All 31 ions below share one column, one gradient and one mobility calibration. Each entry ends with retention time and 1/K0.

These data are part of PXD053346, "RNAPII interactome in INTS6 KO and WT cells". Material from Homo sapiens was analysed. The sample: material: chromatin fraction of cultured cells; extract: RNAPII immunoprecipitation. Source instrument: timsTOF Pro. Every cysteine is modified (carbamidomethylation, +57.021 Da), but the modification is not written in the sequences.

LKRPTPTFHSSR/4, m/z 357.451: 8.0 min, 1/K0 0.711
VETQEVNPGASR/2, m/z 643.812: 9.7 min, 1/K0 0.896
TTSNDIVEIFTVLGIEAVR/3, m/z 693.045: 42.9 min, 1/K0 0.958
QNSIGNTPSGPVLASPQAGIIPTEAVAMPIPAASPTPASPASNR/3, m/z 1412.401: 40.1 min, 1/K0 1.197
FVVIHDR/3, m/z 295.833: 13.1 min, 1/K0 0.683
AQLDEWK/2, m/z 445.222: 16.7 min, 1/K0 0.770
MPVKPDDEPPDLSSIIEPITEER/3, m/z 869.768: 35.8 min, 1/K0 0.917
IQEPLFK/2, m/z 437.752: 25.7 min, 1/K0 0.830
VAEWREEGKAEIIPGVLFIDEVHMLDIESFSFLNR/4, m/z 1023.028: 42.8 min, 1/K0 1.176
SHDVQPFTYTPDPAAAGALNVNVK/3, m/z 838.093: 29.3 min, 1/K0 0.961
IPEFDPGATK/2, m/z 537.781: 20.5 min, 1/K0 0.831
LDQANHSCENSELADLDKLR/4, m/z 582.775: 22.1 min, 1/K0 0.841
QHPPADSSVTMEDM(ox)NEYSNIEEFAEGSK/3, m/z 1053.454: 28.9 min, 1/K0 1.024
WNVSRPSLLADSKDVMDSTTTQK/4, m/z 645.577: 26.2 min, 1/K0 0.878
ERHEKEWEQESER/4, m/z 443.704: 7.3 min, 1/K0 0.732
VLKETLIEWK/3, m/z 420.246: 25.0 min, 1/K0 0.752
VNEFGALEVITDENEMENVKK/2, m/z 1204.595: 33.1 min, 1/K0 1.247
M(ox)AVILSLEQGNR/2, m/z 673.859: 25.2 min, 1/K0 0.920
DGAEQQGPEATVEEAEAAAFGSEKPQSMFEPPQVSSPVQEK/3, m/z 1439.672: 39.3 min, 1/K0 1.201
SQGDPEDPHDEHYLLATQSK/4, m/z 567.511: 16.0 min, 1/K0 0.851
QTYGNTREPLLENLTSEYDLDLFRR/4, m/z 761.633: 37.7 min, 1/K0 0.906
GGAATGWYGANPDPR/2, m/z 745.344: 19.0 min, 1/K0 1.000
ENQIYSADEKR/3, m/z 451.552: 9.0 min, 1/K0 0.750
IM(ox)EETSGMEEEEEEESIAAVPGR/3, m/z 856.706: 24.4 min, 1/K0 1.043
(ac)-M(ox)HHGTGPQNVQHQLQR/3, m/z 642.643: 9.0 min, 1/K0 0.827
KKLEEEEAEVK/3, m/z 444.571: 7.4 min, 1/K0 0.737
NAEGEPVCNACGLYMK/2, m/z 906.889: 20.9 min, 1/K0 1.060
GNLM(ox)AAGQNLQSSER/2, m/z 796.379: 13.5 min, 1/K0 1.003
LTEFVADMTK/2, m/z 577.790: 25.0 min, 1/K0 0.877
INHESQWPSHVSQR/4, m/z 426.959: 10.5 min, 1/K0 0.754
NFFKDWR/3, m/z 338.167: 22.9 min, 1/K0 0.673